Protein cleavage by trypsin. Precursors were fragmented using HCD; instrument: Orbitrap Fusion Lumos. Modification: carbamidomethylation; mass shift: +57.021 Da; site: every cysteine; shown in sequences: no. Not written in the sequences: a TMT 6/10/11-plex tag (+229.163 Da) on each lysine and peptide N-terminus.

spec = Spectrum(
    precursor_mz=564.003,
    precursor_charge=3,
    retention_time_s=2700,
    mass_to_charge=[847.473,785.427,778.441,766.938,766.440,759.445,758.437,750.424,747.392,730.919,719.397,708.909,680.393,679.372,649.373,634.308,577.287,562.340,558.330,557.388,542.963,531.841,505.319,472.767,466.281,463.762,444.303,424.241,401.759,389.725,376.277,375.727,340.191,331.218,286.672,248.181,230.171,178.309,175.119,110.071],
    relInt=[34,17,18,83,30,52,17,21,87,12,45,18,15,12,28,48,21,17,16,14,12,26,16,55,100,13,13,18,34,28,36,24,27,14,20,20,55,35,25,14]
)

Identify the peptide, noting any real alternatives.
1. TLLSDEGNKVR [99%]

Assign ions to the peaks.
175.119: y1
230.171: whole tag
331.218: b1
401.759: y5++
444.303: b2
466.281: y6++
557.388: b3
558.330: precursor-NH3+++
680.393: y10++
708.909: b9++
758.437: b10++
759.445: b5

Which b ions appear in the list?
b1, b2, b3, b5, b9 and b10.

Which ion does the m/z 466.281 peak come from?
The peak at m/z 466.281 is y6++: the last 6 residues (EGNKVR), charge 2+.